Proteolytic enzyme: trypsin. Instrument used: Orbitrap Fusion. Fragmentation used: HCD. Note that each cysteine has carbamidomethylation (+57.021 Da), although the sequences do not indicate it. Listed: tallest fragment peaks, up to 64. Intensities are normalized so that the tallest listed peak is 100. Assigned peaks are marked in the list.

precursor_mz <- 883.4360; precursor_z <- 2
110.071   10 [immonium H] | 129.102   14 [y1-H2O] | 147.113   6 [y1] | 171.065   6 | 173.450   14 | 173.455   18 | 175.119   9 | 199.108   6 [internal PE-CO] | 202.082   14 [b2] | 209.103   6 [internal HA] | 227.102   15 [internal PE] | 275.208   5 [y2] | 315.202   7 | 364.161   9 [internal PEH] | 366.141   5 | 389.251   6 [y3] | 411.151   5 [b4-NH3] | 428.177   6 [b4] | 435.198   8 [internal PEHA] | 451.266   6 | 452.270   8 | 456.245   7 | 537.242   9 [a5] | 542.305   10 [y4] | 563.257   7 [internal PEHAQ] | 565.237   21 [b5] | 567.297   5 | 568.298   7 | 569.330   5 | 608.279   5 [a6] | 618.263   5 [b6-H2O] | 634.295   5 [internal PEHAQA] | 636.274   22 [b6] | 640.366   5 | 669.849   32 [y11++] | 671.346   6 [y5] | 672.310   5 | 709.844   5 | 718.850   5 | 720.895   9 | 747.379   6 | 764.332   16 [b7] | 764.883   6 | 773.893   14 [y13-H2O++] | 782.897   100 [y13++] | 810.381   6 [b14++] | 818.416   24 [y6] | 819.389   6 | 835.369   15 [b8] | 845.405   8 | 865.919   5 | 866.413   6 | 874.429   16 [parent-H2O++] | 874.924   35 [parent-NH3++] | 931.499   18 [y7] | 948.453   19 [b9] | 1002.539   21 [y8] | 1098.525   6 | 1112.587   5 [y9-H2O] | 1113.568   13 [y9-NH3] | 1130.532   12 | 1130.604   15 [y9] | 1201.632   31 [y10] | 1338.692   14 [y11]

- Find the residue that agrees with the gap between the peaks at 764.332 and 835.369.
  Spacing 71.037 -> alanine (A), residue mass 71.037.

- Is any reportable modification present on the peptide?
  Yes, it carries oxidation on H12.

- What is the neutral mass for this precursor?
  A neutral mass of 1764.857 Da follows from (m/z − 1.00728) × 2.

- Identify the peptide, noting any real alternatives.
  SNPEHAQALFEH(ox)NKK
P(correct): 0.90

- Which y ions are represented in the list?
  y1, y2, y3, y4, y5, y6, y7, y8, y9, y10, y11 and y13.

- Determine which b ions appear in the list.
  b2, b4, b5, b6, b7, b8, b9 and b14.

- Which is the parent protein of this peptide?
  Pyruvate-ferredoxin/flavodoxin oxidoreductase (por, A0AA86AQI5, Sulfurospirillum multivorans), residues 1149 to 1163.

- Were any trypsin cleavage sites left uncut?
  missed=1; after K14.